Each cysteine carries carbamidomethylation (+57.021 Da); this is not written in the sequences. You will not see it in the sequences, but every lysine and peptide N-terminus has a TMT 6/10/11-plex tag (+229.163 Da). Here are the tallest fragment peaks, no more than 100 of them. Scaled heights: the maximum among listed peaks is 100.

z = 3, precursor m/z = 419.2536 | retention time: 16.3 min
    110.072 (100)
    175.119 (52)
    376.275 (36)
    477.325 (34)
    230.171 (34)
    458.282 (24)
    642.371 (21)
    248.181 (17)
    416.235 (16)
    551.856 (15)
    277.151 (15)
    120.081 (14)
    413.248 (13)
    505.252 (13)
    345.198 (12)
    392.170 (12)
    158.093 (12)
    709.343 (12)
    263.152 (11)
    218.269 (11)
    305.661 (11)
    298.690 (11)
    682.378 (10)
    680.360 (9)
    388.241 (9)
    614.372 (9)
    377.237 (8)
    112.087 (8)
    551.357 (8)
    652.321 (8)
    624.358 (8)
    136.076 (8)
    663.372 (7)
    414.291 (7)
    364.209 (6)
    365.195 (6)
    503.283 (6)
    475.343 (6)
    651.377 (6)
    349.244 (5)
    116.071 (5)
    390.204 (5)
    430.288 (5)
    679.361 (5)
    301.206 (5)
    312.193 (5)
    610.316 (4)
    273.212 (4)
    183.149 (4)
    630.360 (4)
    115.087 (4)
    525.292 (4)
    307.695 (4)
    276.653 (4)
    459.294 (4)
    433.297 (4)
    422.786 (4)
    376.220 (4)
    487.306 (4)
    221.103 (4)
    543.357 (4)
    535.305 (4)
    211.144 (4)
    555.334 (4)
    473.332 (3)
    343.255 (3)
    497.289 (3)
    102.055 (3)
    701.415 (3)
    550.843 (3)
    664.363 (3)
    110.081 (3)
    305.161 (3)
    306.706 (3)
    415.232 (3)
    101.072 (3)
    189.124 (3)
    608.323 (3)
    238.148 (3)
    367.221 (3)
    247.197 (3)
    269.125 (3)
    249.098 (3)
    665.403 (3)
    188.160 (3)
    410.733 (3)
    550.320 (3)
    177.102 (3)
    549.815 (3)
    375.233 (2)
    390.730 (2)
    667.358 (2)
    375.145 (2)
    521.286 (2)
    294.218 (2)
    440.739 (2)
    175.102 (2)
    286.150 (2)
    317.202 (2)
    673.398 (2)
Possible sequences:
1. DLPSHTK [99%]
Modified residues: only the fixed ones
Molecular formula: C50[13C]8H96N12[15N]2O16
Error: +4.1 ppm
Bonds covered: 6 of 6
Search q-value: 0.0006
Protein match: Spliceosome-associated protein CWC15 homolog (Cwc15, Q5BJP2)
Location: 34-40
Protein's organism: Rattus norvegicus
Residues the ladder does not order: none
Marked peaks: 110.072: imm(H) | 230.171: whole tag | 298.690: y3-H2O++ | 307.695: y3++ | 317.202: a1+ | 345.198: b1+ | 376.275: y1+ | 390.730: y5-H2O++ | 413.248: precursor-H2O+++ | 430.288: a2+ | 440.739: b6++ | 458.282: b2+ | 477.325: y2+ | 555.334: b3+ | 614.372: a4+ | 624.358: b4-H2O+ | 642.371: b4+ | 701.415: y4+

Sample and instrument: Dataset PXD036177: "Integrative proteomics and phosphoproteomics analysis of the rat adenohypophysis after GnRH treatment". Sample organism: Rattus norvegicus. Experimental condition: material: adenohypophysis; multiplexed conditions: negative control and GnRH (gonadorelin) treated. Protein digestion was performed with trypsin. MS/MS on Q Exactive HF, fragmentation by HCD.